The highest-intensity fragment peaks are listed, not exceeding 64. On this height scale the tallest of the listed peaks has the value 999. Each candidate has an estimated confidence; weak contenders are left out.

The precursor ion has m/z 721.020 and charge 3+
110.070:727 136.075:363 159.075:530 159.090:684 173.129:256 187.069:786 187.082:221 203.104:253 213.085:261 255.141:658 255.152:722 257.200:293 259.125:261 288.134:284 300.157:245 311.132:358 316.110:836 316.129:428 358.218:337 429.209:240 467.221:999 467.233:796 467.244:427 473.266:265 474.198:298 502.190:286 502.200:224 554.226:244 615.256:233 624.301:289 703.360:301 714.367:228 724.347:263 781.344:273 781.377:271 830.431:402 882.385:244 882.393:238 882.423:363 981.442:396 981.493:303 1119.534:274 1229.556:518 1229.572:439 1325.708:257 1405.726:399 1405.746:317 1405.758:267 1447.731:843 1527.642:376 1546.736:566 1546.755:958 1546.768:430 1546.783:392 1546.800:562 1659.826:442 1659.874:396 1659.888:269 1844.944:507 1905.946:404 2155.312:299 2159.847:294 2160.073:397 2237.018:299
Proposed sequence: GEEWLVTVQDTEAHVPDVH
Confidence in the match: almost certain
Formula: C95H141N25O33
Protein's organism: Homo sapiens
Observed mass: 2160.038 Da
Fragment ions:
110.070: imm. H
159.075: a2
159.090: imm. W
187.069: b2
255.141: y2
316.110: b3
429.209: internal EWL
467.221: y4
474.198: a4
502.190: b4
615.256: b5
624.301: y11(2+)
703.360: y6
714.367: b6
724.347: y13(2+)
830.431: y15(2+)
1119.534: y10
1229.556: y11-18
1447.731: y13
1546.755: y14
1659.826: y15

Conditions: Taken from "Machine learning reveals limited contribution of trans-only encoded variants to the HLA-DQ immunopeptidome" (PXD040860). Organism of origin: Homo sapiens. Recorded for this sample: run type: fraction series; strain: IHW09060; material: HLA-homozygous B lymphoblastoid cells; medium: RPMI with 15% fetal bovine serum and sodium pyruvate; extract: HLA-DQ-bound peptides (SPVL3 antibody affinity eluate); fraction: RP-HPLC fraction 23. Data were acquired on peptides that had not been treated with a protease. Instrument: TripleTOF 5600.